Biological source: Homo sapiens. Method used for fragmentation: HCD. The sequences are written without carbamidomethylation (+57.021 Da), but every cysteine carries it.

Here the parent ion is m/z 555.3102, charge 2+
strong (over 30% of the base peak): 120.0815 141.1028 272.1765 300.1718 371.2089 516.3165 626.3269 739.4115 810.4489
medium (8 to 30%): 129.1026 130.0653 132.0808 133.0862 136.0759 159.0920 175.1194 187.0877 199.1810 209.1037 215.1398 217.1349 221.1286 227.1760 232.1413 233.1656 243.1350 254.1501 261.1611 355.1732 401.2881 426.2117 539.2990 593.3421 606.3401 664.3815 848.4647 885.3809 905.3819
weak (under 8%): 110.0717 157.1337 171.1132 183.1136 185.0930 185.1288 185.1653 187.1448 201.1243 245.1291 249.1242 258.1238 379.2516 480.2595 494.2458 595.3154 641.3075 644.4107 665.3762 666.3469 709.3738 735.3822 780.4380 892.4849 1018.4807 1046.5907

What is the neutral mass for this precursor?
1108.606 Da; that is (m/z − 1.00728) times 2.

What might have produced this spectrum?
#1 LWALSLAHAQ (0.99)

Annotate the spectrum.
110.0717 is imm. H; 157.1337 is int(AL-CO); 159.0920 is imm. W; 183.1136 is int(LS-H2O); 185.1288 is int(AL); 201.1243 is int(LS); 209.1037 is int(AH); 258.1238 is int(WA); 272.1765 is a_2; 300.1718 is b_2; 355.1732 is y_3; 371.2089 is b_3; 426.2117 is y_4; 539.2990 is y_5; 626.3269 is y_6; 739.4115 is y_7; 810.4489 is y_8

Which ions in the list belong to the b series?
b2 and b3.

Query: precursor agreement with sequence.
Calculated m/z: 555.3087; error: +2.6 ppm.